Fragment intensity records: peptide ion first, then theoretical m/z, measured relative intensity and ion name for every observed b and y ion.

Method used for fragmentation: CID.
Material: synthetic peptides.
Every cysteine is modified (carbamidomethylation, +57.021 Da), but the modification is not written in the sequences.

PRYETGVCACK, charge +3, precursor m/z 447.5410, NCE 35
147.113 (int. 0.01) y1
154.075 (int. 0.01) y2++
189.594 (int. 0.01) y3++
209.116 (int. 0.01) b3++
254.161 (int. 0.02) b2
269.609 (int. 0.24) y4++
273.637 (int. 0.04) b4++
307.143 (int. 0.03) y2
319.143 (int. 0.11) y5++
324.161 (int. 0.10) b5++
347.654 (int. 0.05) y6++
352.672 (int. 0.14) b6++
378.181 (int. 0.19) y3
398.178 (int. 0.06) y7++
402.206 (int. 0.40) b7++
417.224 (int. 0.03) b3
462.699 (int. 0.01) y8++
482.221 (int. 0.07) b8++
517.740 (int. 0.02) b9++
538.211 (int. 1.00) y4
544.231 (int. 0.01) y9++
546.267 (int. 0.11) b4
597.755 (int. 0.04) b10++
622.282 (int. 0.02) y10++
637.280 (int. 0.07) y5
647.315 (int. 0.08) b5
694.301 (int. 0.09) y6
704.336 (int. 0.35) b6
795.349 (int. 0.01) y7
803.405 (int. 0.11) b7
924.391 (int. 0.01) y8
963.435 (int. 0.01) b8
1034.472 (int. 0.01) b9

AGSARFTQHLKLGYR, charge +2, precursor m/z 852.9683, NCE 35
287.135 (int. 0.04) b4
338.182 (int. 0.04) y2
395.204 (int. 0.42) y3
443.236 (int. 0.47) b5
478.738 (int. 0.42) b9++
508.288 (int. 0.59) y4
535.281 (int. 0.38) b10++
558.320 (int. 0.06) y9++
590.305 (int. 0.25) b6
599.328 (int. 0.33) b11++
636.383 (int. 0.66) y5
655.870 (int. 0.20) b12++
684.381 (int. 0.29) b13++
691.352 (int. 0.17) b7
709.904 (int. 0.15) y11++
745.423 (int. 0.43) y12++
749.467 (int. 0.67) y6
765.912 (int. 0.91) b14++
788.939 (int. 0.29) y13++
817.450 (int. 0.27) y14++
819.411 (int. 0.81) b8
886.526 (int. 0.80) y7
956.470 (int. 0.71) b9
1014.584 (int. 0.34) y8
1069.554 (int. 0.88) b10
1115.632 (int. 0.62) y9
1197.649 (int. 0.61) b11
1262.700 (int. 1.00) y10
1310.733 (int. 0.16) b12
1367.754 (int. 0.07) b13
1489.839 (int. 0.02) y12
1530.818 (int. 0.50) b14

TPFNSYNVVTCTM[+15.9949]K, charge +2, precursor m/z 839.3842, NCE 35
294.148 (int. 0.03) y2
346.176 (int. 0.09) b3
395.196 (int. 0.05) y3
460.219 (int. 0.12) b4
484.731 (int. 0.02) y8++
547.251 (int. 0.11) b5
555.227 (int. 0.18) y4
566.262 (int. 0.01) y9++
656.274 (int. 1.00) y5
710.314 (int. 0.11) b6
740.334 (int. 0.28) y12++
755.343 (int. 0.75) y6
788.860 (int. 0.44) y13++
824.357 (int. 0.13) b7
854.411 (int. 0.24) y7
923.426 (int. 0.20) b8
968.454 (int. 0.43) y8
1022.494 (int. 0.33) b9
1123.542 (int. 0.08) b10
1131.517 (int. 0.35) y9
1218.549 (int. 0.32) y10
1283.573 (int. 0.03) b11
1332.592 (int. 0.28) y11
1384.620 (int. 0.02) b12
1479.661 (int. 0.13) y12
1531.656 (int. 0.03) b13

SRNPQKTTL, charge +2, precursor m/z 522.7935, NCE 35
228.122 (int. 0.01) b4++
233.150 (int. 0.14) y2
244.140 (int. 0.07) b2
292.151 (int. 0.02) b5++
334.197 (int. 0.07) y3
344.205 (int. 0.01) y6++
356.198 (int. 0.03) b6++
358.183 (int. 0.27) b3
401.227 (int. 0.02) y7++
406.722 (int. 0.71) b7++
455.236 (int. 0.03) b4
457.246 (int. 0.76) b8++
462.292 (int. 0.17) y4
479.277 (int. 0.01) y8++
583.295 (int. 0.51) b5
590.351 (int. 0.01) y5
687.404 (int. 0.10) y6
711.390 (int. 1.00) b6
801.446 (int. 0.08) y7
812.437 (int. 0.20) b7
957.548 (int. 0.01) y8

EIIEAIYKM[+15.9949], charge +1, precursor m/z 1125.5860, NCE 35
356.218 (int. 0.07) b3
457.212 (int. 0.54) y3
485.261 (int. 0.07) b4
556.298 (int. 0.99) b5
570.296 (int. 0.21) y4
641.333 (int. 0.51) y5
669.382 (int. 1.00) b6
770.375 (int. 0.19) y6
832.445 (int. 0.81) b7
883.459 (int. 0.15) y7
960.540 (int. 0.21) b8
996.543 (int. 0.05) y8

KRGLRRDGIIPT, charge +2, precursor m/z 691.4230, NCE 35
217.118 (int. 0.06) y2
285.203 (int. 0.03) b2
330.202 (int. 0.01) y3
342.225 (int. 0.02) b3
384.259 (int. 0.22) b6++
386.222 (int. 0.03) y7++
441.773 (int. 0.22) b7++
443.286 (int. 0.03) y4
455.309 (int. 0.05) b4
464.272 (int. 0.03) y8++
470.283 (int. 0.03) b8++
500.308 (int. 0.05) y5
526.825 (int. 0.08) b9++
549.325 (int. 0.06) y10++
583.367 (int. 0.13) b10++
611.410 (int. 0.13) b5
615.335 (int. 0.12) y6
627.375 (int. 0.25) y11++
631.894 (int. 1.00) b11++
767.511 (int. 0.14) b6
771.436 (int. 0.08) y7
882.538 (int. 0.08) b7
927.537 (int. 0.03) y8
939.560 (int. 0.03) b8
1040.621 (int. 0.06) y9
1052.644 (int. 0.01) b9
1097.643 (int. 0.08) y10
1165.728 (int. 0.02) b10
1253.744 (int. 0.03) y11
1262.780 (int. 0.01) b11

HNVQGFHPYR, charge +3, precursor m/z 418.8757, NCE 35
175.119 (int. 0.12) y1
176.092 (int. 0.01) b3++
218.121 (int. 0.05) y3++
240.122 (int. 0.02) b4++
252.109 (int. 0.12) b2
268.632 (int. 0.02) b5++
286.651 (int. 0.17) y4++
338.182 (int. 0.05) y2
342.167 (int. 0.03) b6++
351.178 (int. 0.03) b3
360.185 (int. 0.06) y5++
388.696 (int. 0.11) y6++
410.696 (int. 0.34) b7++
435.235 (int. 1.00) y3
452.725 (int. 0.05) y7++
459.222 (int. 0.01) b8++
479.236 (int. 0.04) b4
502.259 (int. 0.22) y8++
536.258 (int. 0.12) b5
540.754 (int. 0.02) b9++
559.281 (int. 0.35) y9++
572.294 (int. 0.16) y4
683.326 (int. 0.29) b6
719.362 (int. 0.02) y5
776.384 (int. 0.08) y6
820.385 (int. 0.01) b7
904.442 (int. 0.04) y7

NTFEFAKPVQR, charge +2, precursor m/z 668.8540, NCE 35
216.098 (int. 0.04) b2
303.178 (int. 0.04) y2
314.200 (int. 0.01) y5++
349.719 (int. 0.01) y6++
363.166 (int. 0.09) b3
402.246 (int. 0.02) y3
423.253 (int. 0.04) y7++
468.235 (int. 0.01) b8++
487.775 (int. 0.07) y8++
492.209 (int. 0.09) b4
499.299 (int. 1.00) y4
561.309 (int. 0.49) y9++
611.833 (int. 0.16) y10++
627.394 (int. 0.41) y5
639.277 (int. 0.05) b5
698.431 (int. 0.34) y6
710.314 (int. 0.08) b6
838.409 (int. 0.02) b7
845.499 (int. 0.41) y7
935.462 (int. 0.01) b8
974.542 (int. 0.22) y8
1034.531 (int. 0.01) b9
1121.610 (int. 0.07) y9
1162.589 (int. 0.04) b10
1222.658 (int. 0.01) y10

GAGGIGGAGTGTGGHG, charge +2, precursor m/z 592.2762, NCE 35
186.087 (int. 0.01) b3
213.098 (int. 0.01) y2
243.109 (int. 0.06) b4
270.120 (int. 0.01) y3
322.143 (int. 0.01) y8++
327.141 (int. 0.04) y4
356.193 (int. 0.24) b5
386.173 (int. 0.02) y10++
413.214 (int. 0.06) b6
414.683 (int. 0.02) y11++
428.189 (int. 0.03) y5
470.236 (int. 0.02) b7
471.225 (int. 0.08) y12++
485.210 (int. 0.13) y6
499.736 (int. 0.06) y13++
528.247 (int. 0.21) y14++
541.273 (int. 0.08) b8
554.760 (int. 0.09) b15++
563.765 (int. 0.01) y15++
586.258 (int. 0.03) y7
598.294 (int. 0.01) b9
643.279 (int. 0.34) y8
699.342 (int. 0.02) b10
714.317 (int. 0.09) y9
756.363 (int. 0.01) b11
771.338 (int. 0.29) y10
828.359 (int. 1.00) y11
857.411 (int. 0.01) b12
914.433 (int. 0.01) b13
941.444 (int. 0.04) y12
971.454 (int. 0.01) b14
998.465 (int. 0.01) y13
1055.486 (int. 0.01) y14

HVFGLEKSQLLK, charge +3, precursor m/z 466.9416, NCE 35
147.113 (int. 0.08) y1
187.144 (int. 0.01) y3++
221.116 (int. 0.01) b4++
237.135 (int. 0.24) b2
251.173 (int. 0.01) y4++
260.197 (int. 0.06) y2
277.658 (int. 0.01) b5++
294.689 (int. 0.02) y5++
342.179 (int. 0.01) b6++
358.737 (int. 0.12) y6++
373.281 (int. 0.04) y3
384.203 (int. 0.03) b3
406.227 (int. 0.02) b7++
423.258 (int. 0.04) y7++
441.224 (int. 0.11) b4
479.800 (int. 0.02) y8++
501.340 (int. 0.04) y4
508.311 (int. 0.08) y9++
513.772 (int. 0.05) b9++
554.309 (int. 0.23) b5
570.314 (int. 0.25) b10++
581.845 (int. 1.00) y10++
588.372 (int. 0.39) y5
626.856 (int. 0.16) b11++
683.351 (int. 0.32) b6
716.466 (int. 0.13) y6
811.446 (int. 0.04) b7
845.509 (int. 0.04) y7
898.478 (int. 0.01) b8
958.593 (int. 0.01) y8
1015.615 (int. 0.01) y9
1026.537 (int. 0.01) b9
1139.621 (int. 0.01) b10